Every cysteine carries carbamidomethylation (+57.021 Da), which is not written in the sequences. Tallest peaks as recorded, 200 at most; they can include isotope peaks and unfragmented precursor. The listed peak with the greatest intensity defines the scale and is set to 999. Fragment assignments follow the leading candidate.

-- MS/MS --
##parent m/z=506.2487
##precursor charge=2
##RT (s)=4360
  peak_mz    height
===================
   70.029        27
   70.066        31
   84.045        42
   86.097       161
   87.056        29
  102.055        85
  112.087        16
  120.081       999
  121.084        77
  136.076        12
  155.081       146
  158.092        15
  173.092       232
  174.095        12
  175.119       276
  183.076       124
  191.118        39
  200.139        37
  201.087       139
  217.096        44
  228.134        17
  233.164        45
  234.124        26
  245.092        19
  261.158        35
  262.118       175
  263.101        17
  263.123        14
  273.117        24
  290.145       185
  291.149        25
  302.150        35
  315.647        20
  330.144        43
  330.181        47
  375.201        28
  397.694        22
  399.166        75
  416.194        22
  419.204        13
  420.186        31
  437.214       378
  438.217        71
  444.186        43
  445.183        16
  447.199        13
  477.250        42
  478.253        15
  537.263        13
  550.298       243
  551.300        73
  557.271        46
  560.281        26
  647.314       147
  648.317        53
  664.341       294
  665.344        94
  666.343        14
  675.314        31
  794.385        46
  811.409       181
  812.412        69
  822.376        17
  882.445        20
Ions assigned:
- y1 +R, 175.119
- y2 +D, 290.145
- y3 +F, 437.214
- y4 +L, 550.298
- y5 +N, 664.341
- y6 +F, 811.409
- y7 +A, 882.445
- b2 +EA, 201.087
- y1-17, 158.092
- y2-17, 273.117
- y3-18, 419.204
- y3-17, 420.186
- y5-17, 647.314
- y6-17, 794.385
- y6-17^2, 397.694
- b2-18, 183.076
- b3-18, 330.144
- b4-18, 444.186
- b5-18, 557.271
- a1, 102.055
- a2, 173.092
- int. NL-28, 200.139
- int. NL, 228.134
- int. LF-28, 233.164
- int. FN-28, 234.124
- int. LF, 261.158
- int. FN, 262.118
- int. FD, 263.101
- int. FNL, 375.201
- imm. E-18, 84.045
- imm. L/I, 86.097
- imm. N, 87.056
- imm. R-17, 112.087
- imm. F, 120.081
- imm. F M+1, 121.084
- a2 M+1, 174.095
- int. FN M+1, 263.123
- y2 M+1, 291.149
- y3 M+1, 438.217
- y4 M+1, 551.300
- y5-17 M+1, 648.317
- y5 M+1, 665.344
- y5 M+2, 666.343
- y6 M+1, 812.412
Possible identities: {"EAFNLFDR": "99%"}
PTMs: none; Molecular formula: C46H66N12O14; Monoisotopic mass: 1010.4821 Da; Cleavages seen: 7 of 7; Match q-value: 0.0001; Protein match: Calmodulin (GL50803_005333, E2RTT2); Residues: 19-26; Protein's organism: Giardia intestinalis; Precursor neutral mass: 1010.483 Da; Order not fixed by the main ion series: none

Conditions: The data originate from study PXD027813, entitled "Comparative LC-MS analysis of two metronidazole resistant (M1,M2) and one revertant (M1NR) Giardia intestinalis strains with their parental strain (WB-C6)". Organism(s): Giardia lamblia ATCC 50803. Recorded for this sample: material: trophozoite cells; medium: TYI-S-33; strain: WB-C6; genotype: parental, metronidazole sensitive. Protease: trypsin. The instrument was Q Exactive Plus, and the fragmentation method was HCD.